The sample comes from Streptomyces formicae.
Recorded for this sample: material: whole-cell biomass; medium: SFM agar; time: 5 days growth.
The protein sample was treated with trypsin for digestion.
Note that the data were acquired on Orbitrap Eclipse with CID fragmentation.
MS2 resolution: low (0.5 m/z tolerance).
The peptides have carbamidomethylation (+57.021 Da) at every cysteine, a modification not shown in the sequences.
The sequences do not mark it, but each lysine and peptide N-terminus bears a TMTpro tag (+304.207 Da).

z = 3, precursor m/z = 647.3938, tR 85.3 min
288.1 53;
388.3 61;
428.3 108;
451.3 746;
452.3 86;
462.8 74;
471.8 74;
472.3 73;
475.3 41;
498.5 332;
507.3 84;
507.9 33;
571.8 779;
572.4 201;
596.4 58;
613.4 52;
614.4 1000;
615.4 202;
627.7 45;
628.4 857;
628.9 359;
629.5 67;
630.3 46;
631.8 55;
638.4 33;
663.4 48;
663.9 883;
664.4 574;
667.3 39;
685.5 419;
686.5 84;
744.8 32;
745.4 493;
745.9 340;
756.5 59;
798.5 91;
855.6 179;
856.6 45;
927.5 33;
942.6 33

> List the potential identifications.
AVPLAVSAEIAYK (confidence 99%)

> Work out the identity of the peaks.
428.3 b6²⁺, 451.3 y1, 452.3 y1 iso1, 462.8 b7-H2O²⁺, 471.8 b7²⁺, 475.3 b2, 498.5 b8-H2O²⁺, 507.3 b8²⁺, 571.8 b9²⁺, 572.4 b3, 596.4 y2-H2O, 614.4 y2, 615.4 y2 iso1, 628.4 y9²⁺ or b10²⁺, 663.9 b11²⁺, 685.5 y3 or b4, 745.4 b12²⁺, 756.5 b5, 798.5 y4, 855.6 b6, 856.6 b6 iso1, 927.5 y5, 942.6 b7

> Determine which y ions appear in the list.
y1, y2, y4 and y5.

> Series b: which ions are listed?
b2, b3, b5, b6, b7, b8, b9, b11 and b12.

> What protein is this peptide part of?
DUF4442 domain-containing protein (KY5_1021c, A0A291Q2U3), residues 74 to 86.